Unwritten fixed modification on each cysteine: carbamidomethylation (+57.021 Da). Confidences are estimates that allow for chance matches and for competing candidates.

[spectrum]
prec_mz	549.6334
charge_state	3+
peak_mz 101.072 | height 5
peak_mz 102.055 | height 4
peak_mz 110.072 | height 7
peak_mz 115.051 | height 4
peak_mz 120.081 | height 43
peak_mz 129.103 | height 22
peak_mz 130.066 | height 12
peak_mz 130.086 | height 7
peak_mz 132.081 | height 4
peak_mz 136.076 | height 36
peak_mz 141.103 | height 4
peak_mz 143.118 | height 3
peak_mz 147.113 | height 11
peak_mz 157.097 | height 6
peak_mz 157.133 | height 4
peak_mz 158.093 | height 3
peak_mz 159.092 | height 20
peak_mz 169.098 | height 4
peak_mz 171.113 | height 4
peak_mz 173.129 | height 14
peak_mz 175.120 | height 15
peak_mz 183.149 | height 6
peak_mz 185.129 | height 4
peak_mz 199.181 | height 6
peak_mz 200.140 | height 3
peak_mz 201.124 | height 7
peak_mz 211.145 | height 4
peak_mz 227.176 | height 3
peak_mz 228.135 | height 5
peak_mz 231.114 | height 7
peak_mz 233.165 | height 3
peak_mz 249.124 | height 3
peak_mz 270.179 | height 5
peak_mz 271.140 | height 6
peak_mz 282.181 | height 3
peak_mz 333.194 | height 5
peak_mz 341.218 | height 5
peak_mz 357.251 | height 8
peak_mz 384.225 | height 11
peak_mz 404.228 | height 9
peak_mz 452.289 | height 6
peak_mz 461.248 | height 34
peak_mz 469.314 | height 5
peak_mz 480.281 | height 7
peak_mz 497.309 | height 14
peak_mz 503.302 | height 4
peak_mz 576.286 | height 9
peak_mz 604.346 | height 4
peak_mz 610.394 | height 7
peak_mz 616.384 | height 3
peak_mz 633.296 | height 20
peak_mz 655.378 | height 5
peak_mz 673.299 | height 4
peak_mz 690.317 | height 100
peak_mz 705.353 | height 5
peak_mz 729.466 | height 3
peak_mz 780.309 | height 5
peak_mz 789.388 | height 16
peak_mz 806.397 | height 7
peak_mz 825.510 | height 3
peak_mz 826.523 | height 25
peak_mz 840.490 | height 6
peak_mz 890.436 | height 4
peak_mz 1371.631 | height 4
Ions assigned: 101.072 = imm. Q; 115.051 = internal GG; 120.081 = imm. F; 129.103 = internal GV-CO; 143.118 = a2; 157.097 = internal GV; 158.093 = y1-NH3; 171.113 = b2; 173.129 = internal TV-CO; 175.120 = y1; 199.181 = internal IL-CO; 200.140 = internal NI-CO; 201.124 = internal TV; 227.176 = internal IL; 228.135 = internal NI; 231.114 = internal FT-H2O; 249.124 = internal FT; 270.179 = b3; 271.140 = internal GVN; 341.218 = internal NIL; 384.225 = b4; 404.228 = y3; 461.248 = y4; 469.314 = a5; 480.281 = b5-NH3; 497.309 = b5; 610.394 = b6; 633.296 = y6; 690.317 = y7; 789.388 = y8; 890.436 = y9
Proposed sequence: LGVNILFTVGGDGTQR
Certainty: firm
Mass error: -0.2 ppm
Explained intensity: 62%
Bond coverage: 12 of 15
Taxon: Trypanosoma brucei
Measured neutral mass: 1645.878 Da
Order not shown by the fragments: L1-G2, G11-D12, T14-Q15

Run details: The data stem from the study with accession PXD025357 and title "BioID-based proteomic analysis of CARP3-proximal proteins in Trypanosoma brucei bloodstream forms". The sample under study is from Trypanosoma brucei. Sample conditions: material: cells; time: bloodstream form. The protease used was trypsin. Data were collected on Q Exactive. The peak lists were processed by MaxQuant, which moves fragments of known charge to their 1+ m/z.